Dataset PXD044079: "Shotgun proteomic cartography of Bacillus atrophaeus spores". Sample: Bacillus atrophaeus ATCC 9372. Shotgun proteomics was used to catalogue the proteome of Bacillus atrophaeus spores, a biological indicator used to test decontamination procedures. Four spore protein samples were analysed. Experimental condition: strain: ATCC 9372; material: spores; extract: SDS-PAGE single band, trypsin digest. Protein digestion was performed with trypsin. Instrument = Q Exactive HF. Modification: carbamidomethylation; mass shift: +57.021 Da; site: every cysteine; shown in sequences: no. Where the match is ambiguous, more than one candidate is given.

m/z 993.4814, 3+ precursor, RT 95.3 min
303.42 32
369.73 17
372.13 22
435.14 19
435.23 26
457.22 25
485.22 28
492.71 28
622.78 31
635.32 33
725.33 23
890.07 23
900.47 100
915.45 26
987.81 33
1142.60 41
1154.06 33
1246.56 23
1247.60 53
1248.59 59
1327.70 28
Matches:
1. M(ox)SHISTGGGASLEFMEGKELPGVSALNDK (tentative, 60%)
2. another sequence or form (tentative, 40%)
Precursor neutral mass: 2977.422 Da
Ions assigned:
303.42 32 unassigned
369.73 17 unassigned
372.13 22 b3
435.14 19 unassigned
435.23 26 unassigned
457.22 25 unassigned
485.22 28 b4
492.71 28 b11-H2O++
622.78 31 b13++
635.32 33 unassigned
725.33 23 unassigned
890.07 23 unassigned
900.47 100 y9
915.45 26 y27+++
987.81 33 precursor-NH3+++
1142.60 41 y11
1154.06 33 unassigned
1246.56 23 unassigned
1247.60 53 y25++
1248.59 59 unassigned
1327.70 28 y13